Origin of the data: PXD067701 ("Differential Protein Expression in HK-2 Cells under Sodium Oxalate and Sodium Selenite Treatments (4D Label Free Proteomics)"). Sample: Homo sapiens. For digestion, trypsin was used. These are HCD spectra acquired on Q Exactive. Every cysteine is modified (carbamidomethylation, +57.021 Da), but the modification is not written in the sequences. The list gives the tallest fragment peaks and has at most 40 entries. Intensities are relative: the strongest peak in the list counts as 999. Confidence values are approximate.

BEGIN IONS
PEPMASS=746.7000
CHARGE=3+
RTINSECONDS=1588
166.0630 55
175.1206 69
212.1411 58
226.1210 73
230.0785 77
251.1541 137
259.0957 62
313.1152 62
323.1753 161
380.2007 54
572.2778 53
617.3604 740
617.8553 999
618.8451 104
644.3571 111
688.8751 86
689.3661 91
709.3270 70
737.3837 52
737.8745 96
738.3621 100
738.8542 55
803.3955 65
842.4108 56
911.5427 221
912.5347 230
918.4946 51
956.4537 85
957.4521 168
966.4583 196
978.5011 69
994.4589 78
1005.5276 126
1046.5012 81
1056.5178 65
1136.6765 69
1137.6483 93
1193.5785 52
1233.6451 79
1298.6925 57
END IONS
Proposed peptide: IHEISCGAHSTQCIPVSWR
Probability: 60%
Runners-up: other [40%]
Fragment assignments: 175.1206 (y1); 251.1541 (b2); 644.3571 (y5); 994.4589 (y17^2)